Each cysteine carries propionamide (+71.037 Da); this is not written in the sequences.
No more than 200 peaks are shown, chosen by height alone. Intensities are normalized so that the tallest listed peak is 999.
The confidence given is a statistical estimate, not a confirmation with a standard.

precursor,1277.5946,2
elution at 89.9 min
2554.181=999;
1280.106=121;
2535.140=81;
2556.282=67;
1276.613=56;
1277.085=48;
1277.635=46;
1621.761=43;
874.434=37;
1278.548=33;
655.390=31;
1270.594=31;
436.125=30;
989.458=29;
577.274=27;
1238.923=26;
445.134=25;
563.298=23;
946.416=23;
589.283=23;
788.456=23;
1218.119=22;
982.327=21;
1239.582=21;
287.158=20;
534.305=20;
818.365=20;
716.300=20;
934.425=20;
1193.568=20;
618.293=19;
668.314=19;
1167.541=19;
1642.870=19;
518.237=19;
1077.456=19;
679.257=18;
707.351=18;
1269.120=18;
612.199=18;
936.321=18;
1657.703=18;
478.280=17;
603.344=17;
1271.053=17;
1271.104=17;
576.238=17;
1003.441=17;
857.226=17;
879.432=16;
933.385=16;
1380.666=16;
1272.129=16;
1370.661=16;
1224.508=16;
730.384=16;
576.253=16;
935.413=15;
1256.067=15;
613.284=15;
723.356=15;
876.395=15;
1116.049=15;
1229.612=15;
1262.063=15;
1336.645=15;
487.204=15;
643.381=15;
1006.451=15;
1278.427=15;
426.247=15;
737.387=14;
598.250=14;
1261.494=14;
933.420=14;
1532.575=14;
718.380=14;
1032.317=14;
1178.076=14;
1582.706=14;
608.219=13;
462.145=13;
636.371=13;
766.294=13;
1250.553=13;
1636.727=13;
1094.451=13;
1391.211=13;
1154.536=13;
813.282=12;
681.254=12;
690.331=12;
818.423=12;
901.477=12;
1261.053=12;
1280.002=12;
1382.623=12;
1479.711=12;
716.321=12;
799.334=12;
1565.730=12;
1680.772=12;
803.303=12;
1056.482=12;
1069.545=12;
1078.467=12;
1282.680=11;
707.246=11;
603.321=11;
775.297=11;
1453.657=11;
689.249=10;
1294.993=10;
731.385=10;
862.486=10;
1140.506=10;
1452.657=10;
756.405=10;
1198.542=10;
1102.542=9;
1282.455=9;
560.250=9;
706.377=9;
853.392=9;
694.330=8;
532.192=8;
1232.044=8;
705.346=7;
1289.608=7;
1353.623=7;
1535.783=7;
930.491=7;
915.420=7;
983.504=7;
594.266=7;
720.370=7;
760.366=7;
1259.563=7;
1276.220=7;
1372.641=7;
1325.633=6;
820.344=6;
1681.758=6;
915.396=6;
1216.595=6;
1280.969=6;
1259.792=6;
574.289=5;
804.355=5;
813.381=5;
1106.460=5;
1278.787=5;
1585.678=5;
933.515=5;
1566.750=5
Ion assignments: y7 (730.38), y9 (874.43), y10 (989.46), y11 (1102.54), y16 (1621.76), b3 (436.13), b6 (707.25), b7 (820.34), b8 (933.42), b10 (1077.46), b13 (1452.66), b14 (1565.73), b15 (1680.77), b8-H2O (915.40), p (2554.18), y7 isotope (731.39), b10 isotope (1078.47), b13 isotope (1453.66)
Putative IDs:
1. CSCAEALLSGFEVIDGSQVSSGPR | fairly high, 90%
Precursor mass error: -3.6 ppm
Matched intensity: 37%
Bond coverage: 9 of 23
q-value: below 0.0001
From protein: Adenylate cyclase type 9 (ADCY9, O60503)
Position in protein: 581-604
Measured neutral mass: 2553.175 Da

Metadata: The sample was obtained from Homo sapiens. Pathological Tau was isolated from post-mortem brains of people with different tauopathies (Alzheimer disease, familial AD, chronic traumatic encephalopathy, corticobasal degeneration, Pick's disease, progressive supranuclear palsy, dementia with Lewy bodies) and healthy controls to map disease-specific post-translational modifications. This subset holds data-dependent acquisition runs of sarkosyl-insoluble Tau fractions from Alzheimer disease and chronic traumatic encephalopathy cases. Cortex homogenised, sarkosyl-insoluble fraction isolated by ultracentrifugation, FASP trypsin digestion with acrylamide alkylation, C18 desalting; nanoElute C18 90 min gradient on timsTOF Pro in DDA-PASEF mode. Conditions of this sample: material: cerebral cortex; clinical group: chronic traumatic encephalopathy; extract: sarkosyl-insoluble fraction. Digestion: trypsin. MS/MS acquired on timsTOF Pro.